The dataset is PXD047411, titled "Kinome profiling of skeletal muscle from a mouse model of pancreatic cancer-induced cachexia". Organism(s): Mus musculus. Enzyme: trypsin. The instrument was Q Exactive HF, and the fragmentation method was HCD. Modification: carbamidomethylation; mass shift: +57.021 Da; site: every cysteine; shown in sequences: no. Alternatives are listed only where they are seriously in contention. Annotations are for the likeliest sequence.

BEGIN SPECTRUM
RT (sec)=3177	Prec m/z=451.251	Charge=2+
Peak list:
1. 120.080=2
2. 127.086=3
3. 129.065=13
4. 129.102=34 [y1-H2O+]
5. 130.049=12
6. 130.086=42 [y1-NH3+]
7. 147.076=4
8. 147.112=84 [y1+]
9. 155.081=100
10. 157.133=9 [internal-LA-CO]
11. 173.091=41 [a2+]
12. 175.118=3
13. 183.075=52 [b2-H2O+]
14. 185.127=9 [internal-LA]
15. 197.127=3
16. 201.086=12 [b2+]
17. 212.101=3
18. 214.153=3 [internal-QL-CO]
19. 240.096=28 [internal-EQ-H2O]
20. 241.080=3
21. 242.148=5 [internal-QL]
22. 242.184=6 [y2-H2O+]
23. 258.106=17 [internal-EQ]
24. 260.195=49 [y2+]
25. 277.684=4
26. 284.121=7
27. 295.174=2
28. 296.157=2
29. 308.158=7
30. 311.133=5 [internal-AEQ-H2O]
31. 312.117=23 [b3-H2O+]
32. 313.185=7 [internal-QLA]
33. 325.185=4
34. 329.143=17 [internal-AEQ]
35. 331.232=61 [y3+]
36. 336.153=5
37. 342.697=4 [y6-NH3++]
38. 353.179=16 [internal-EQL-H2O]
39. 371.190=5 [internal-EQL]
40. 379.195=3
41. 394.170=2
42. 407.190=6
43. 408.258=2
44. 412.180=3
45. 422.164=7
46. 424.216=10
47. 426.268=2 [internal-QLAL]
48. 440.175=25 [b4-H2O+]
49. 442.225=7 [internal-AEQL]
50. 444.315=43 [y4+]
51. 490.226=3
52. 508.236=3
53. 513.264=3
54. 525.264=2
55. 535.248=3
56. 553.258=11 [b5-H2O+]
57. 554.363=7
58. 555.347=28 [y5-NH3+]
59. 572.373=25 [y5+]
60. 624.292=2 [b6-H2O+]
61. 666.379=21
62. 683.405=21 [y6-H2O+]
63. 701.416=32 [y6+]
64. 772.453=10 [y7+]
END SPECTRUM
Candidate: EAEQLALK
Chance of being right: 50%
Close rivals: EAEQIALK 50%
Leucine and isoleucine cannot be told apart here.
Observed mass: 900.487 Da